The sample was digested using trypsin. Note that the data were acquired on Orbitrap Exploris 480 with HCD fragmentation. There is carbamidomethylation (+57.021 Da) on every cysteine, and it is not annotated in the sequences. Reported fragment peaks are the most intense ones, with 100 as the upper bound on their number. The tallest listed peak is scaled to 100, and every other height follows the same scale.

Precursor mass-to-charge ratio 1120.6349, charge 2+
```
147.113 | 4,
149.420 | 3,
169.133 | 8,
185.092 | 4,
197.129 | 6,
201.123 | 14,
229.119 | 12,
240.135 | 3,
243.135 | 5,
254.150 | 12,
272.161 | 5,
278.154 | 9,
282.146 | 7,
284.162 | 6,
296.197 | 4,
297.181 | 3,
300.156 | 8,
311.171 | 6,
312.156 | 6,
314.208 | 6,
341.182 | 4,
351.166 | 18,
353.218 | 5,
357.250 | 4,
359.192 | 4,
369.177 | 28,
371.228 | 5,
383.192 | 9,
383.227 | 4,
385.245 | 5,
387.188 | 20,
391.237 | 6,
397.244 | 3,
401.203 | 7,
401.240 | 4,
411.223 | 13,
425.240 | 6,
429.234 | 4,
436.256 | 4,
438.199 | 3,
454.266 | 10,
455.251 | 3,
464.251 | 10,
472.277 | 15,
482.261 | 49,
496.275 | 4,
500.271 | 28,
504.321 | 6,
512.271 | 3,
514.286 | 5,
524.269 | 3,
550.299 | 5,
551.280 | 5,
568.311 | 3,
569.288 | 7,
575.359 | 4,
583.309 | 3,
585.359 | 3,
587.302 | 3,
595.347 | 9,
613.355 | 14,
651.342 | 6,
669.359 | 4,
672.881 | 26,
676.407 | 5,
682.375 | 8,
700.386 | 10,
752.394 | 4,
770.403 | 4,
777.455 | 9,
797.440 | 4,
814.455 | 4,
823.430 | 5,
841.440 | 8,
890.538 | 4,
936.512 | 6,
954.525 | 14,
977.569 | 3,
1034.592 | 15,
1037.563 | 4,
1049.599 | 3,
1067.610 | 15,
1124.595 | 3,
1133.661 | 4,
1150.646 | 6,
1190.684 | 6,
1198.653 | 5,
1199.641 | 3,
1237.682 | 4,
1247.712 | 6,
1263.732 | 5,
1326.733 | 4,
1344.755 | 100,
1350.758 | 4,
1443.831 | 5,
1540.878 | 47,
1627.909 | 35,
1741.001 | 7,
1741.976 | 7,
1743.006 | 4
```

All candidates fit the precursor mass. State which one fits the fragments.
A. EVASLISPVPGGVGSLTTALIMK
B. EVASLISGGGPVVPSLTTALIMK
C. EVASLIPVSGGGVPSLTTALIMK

A. b and y ions with a match: 27 for A, 19 for B and 19 for C.

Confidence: very strong, 99%
Interpreted peaks: 147.11 is y1, 169.13 is PV-CO internal, 185.09 is SP internal, 197.13 is PV internal, 201.12 is a2, 229.12 is b2, 254.15 is VPG internal, 272.16 is a3, 278.15 is y2, 282.15 is b3-H2O, 284.16 is SPV internal, 296.20 is SLI-H2O internal, 300.16 is b3, 311.17 is VPGG internal, 314.21 is SLI internal, 359.19 is a4, 369.18 is b4-H2O, 371.23 is VASL internal, 385.25 is ASLI internal, 387.19 is b4, 391.24 is y3, 397.24 is ISPV internal, 401.24 is SLIS internal, 472.28 is a5, 482.26 is b5-H2O, 500.27 is b5, 504.32 is y4, 575.36 is y5, 585.36 is a6, 595.35 is b6-H2O, 613.36 is b6, 672.88 is y14++, 676.41 is y6, 682.38 is b7-H2O, 700.39 is b7, 777.46 is y7, 797.44 is b8, 814.46 is y17++, 890.54 is y8, 977.57 is y9, 1034.59 is y10, 1133.66 is y11, 1190.68 is y12, 1247.71 is y13, 1344.76 is y14, 1443.83 is y15, 1540.88 is y16, 1627.91 is y17, 1741.00 is y18